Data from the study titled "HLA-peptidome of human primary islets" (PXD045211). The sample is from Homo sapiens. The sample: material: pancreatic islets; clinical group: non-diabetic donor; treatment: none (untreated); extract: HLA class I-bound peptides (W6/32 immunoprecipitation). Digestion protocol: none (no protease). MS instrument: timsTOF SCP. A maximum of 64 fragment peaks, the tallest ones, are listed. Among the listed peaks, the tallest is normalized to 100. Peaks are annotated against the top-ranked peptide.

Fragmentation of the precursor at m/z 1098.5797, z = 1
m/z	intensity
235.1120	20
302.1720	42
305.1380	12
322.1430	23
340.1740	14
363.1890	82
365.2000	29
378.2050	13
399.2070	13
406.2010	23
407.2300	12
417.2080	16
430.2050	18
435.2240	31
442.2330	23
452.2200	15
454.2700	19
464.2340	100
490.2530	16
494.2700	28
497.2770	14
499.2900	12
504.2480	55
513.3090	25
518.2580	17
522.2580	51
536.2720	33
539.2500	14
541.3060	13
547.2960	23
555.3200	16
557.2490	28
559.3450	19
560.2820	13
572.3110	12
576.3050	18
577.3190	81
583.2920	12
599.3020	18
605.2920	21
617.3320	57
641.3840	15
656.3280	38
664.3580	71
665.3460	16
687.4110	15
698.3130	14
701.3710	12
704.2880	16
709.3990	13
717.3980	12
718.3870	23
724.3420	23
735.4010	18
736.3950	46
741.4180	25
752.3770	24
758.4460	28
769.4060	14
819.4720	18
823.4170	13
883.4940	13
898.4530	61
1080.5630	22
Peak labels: int YA at 235.11; int SLT at 302.17; int YAS at 322.14; y3 at 363.19; a4 at 407.23; b4 at 435.22; y4 at 464.23; a5 at 494.27; b5-H2O at 504.25; b5 at 522.26; y5-NH3 at 560.28; y5 at 577.32; b6-H2O at 617.33; y6 at 664.36; y7-H2O at 717.40; b7-H2O at 718.39; y7 at 735.40; b7 at 736.40; b8 at 823.42; y8 at 898.45; p-H2O at 1080.56
Best hit: SLYASLTSEK (confidence 99%)
PTMs: none
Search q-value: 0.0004
Protein match: Microtubule-associated protein 1B (MAP1B, P46821)
Protein positions: 1760-1769
Organism: Homo sapiens
Observed mass: 1097.572 Da